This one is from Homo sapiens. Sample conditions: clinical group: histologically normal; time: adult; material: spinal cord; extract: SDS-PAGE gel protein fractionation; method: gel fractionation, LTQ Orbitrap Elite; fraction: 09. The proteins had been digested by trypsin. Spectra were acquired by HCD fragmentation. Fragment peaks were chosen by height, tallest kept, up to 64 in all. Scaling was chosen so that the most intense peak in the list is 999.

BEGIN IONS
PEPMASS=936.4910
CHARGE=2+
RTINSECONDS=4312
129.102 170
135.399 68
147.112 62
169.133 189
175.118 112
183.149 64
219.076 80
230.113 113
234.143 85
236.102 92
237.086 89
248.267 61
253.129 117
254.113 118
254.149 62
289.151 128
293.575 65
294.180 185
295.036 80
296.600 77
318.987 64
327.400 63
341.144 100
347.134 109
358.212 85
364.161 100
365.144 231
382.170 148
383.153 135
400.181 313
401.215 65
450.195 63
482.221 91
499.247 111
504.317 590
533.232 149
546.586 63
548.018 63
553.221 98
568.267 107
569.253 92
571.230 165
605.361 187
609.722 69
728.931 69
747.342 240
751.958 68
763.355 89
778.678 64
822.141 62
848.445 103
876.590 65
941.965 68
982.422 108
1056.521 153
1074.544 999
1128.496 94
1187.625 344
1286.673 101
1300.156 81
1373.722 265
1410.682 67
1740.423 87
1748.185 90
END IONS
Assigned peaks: [(147.112, "y1 +K"), (294.180, "y2 +F"), (504.317, "y4 +PL"), (605.361, "y5 +T"), (848.445, "y8 +GGE"), (1074.544, "y10 +PE"), (1187.625, "y11 +L"), (1373.722, "y13 +SV"), (400.181, "b3 +[+42.0106]-QTQ"), (499.247, "b4 +V"), (129.102, "y1-H2O"), (1056.521, "y10-H2O"), (254.113, "b2-H2O"), (382.170, "b3-H2O"), (383.153, "b3-NH3"), (482.221, "b4-NH3"), (568.267, "b5-H2O"), (569.253, "b5-NH3"), (230.113, "internal-TQ"), (341.144, "internal-PEGG"), (358.212, "internal-PLF"), (571.230, "internal-PEGGET")]
What it could be:
1. [+42.0106]-QTQVSVLPEGGETPLFK 0.99
Mods: acetylation on the N-terminus | Formula: C84H134N20O28 | Calculated monoisotopic mass: 1870.9676 Da | Share of listed intensity explained: 55% | Bonds covered: 9 of 16 | Protein: Gelsolin (GSN, P06396) | Position in protein: 374-390 | Taxon: Homo sapiens | Measured neutral mass: 1870.967 Da | Order not shown by the fragments: Q1-Q3, S5-V6, P8-E9, G10-E12, P14-L15